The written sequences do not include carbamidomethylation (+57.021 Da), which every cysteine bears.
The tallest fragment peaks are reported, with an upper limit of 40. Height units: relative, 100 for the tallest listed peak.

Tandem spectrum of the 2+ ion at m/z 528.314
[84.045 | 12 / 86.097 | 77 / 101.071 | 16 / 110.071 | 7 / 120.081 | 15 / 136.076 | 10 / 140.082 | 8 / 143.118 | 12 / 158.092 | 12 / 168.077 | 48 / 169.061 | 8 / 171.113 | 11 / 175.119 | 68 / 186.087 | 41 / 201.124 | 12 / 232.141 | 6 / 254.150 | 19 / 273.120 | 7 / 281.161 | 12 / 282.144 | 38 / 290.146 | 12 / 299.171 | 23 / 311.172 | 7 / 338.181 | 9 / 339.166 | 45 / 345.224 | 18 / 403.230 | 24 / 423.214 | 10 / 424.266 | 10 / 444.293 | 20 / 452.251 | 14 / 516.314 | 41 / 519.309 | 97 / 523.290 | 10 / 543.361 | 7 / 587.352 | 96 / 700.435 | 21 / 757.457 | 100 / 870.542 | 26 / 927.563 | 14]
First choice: QGIGLALLDR
Probability: 99%
Calculated monoisotopic mass: 1054.6135 Da | Bond coverage: 9 of 9 | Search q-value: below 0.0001 | Source protein: Aminomethyltransferase (gcvT, Q0RFF6) | Location: 324-333 | Protein's organism: Frankia alni | Neutral mass: 1054.613 Da
Fragment annotation:
[84.045 | 12 imm(Q-NH3) / 86.097 | 77 imm(L/I) / 101.071 | 16 a1 / 110.071 | 7 ? / 120.081 | 15 ? / 136.076 | 10 ? / 140.082 | 8 ? / 143.118 | 12 internal-GI-CO / 158.092 | 12 a2 / 168.077 | 48 b2-H2O / 169.061 | 8 b2-NH3 / 171.113 | 11 internal-GI / 175.119 | 68 y1 / 186.087 | 41 b2 / 201.124 | 12 ? / 232.141 | 6 ? / 254.150 | 19 ? / 273.120 | 7 y2-NH3 / 281.161 | 12 b3-H2O / 282.144 | 38 b3-NH3 / 290.146 | 12 y2 / 299.171 | 23 b3 / 311.172 | 7 ? / 338.181 | 9 b4-H2O / 339.166 | 45 b4-NH3 / 345.224 | 18 ? / 403.230 | 24 y3 / 423.214 | 10 ? / 424.266 | 10 ? / 444.293 | 20 ? / 452.251 | 14 b5-NH3 / 516.314 | 41 y4 / 519.309 | 97 parent-H2O++ / 523.290 | 10 b6-NH3 / 543.361 | 7 ? / 587.352 | 96 y5 / 700.435 | 21 y6 / 757.457 | 100 y7 / 870.542 | 26 y8 / 927.563 | 14 y9]

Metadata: Organism: Frankia alni ACN14a. Recorded for this sample: strain: ACN14a. Digestion: trypsin. The measurements were made on Q Exactive.